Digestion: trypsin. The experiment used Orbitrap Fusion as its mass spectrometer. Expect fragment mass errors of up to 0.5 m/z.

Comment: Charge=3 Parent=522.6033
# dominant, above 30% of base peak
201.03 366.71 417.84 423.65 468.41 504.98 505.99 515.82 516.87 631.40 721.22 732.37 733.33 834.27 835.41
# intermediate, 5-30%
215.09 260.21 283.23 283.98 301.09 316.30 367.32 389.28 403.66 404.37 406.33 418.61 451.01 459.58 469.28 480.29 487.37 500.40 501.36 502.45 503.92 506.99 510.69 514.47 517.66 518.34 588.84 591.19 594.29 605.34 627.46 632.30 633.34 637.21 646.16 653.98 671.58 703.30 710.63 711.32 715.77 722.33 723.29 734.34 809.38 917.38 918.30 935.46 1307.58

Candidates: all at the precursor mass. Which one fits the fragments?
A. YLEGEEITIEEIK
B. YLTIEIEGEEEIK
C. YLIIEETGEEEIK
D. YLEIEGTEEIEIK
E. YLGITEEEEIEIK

Final answer: A, YLEGEEITIEEIK. Matches (b and y ions) = 13 for A, 4 for B, 6 for C, 9 for D and 6 for E.

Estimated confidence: 0.99
Labelled peaks:
260.21,y2
316.30,y5++
366.71,y6++
389.28,y3
406.33,b3
417.84,b7++
423.65,y7++
468.41,b8++
515.82,b9-H2O++
518.34,y4
631.40,y5
632.30,y5 isotope
653.98,b11++
703.30,b6-H2O
710.63,b12++
721.22,b6
722.33,b6 isotope
732.37,y6
733.33,y6 isotope
834.27,b7
917.38,b8-H2O
918.30,b8-H2O isotope
935.46,b8